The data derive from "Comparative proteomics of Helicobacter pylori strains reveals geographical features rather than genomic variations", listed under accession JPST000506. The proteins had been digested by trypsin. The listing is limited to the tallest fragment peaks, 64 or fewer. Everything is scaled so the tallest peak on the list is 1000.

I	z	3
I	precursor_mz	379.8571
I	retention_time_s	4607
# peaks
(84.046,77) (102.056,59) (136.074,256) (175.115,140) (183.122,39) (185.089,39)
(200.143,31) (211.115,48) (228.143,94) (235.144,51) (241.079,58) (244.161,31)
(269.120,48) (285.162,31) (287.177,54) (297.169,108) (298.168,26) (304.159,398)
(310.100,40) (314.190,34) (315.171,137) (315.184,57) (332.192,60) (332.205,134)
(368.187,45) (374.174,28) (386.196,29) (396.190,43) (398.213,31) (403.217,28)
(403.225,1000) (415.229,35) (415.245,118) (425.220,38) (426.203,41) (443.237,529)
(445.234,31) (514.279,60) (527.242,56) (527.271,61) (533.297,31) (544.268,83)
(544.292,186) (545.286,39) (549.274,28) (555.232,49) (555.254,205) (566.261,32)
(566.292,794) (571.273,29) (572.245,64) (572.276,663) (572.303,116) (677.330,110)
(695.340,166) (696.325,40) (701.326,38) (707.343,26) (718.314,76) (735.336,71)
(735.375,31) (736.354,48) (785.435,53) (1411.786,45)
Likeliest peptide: RASQEYVER - 99%
Mods: none | Calculated monoisotopic mass: 1136.5574 Da | Precursor error: -7.0 ppm | Intensity explained: 70% | Cleavages seen: 7 of 8
Assigned peaks: imm E (102.06); imm Y (136.07); y1 (175.12); b2-NH3 (211.12); b2 (228.14); a3 (287.18); b3-H2O (297.17); y2 (304.16); b3 (315.17); y3-NH3 (386.20); y3 (403.23); b4-H2O (425.22); b4-NH3 (426.20); b4 (443.24); y4-NH3 (549.27); b5-NH3 (555.25); y4 (566.29); b5 (572.28); y5-H2O (677.33); y5 (695.34); a6 (707.34); b6-NH3 (718.31); b6 (735.34)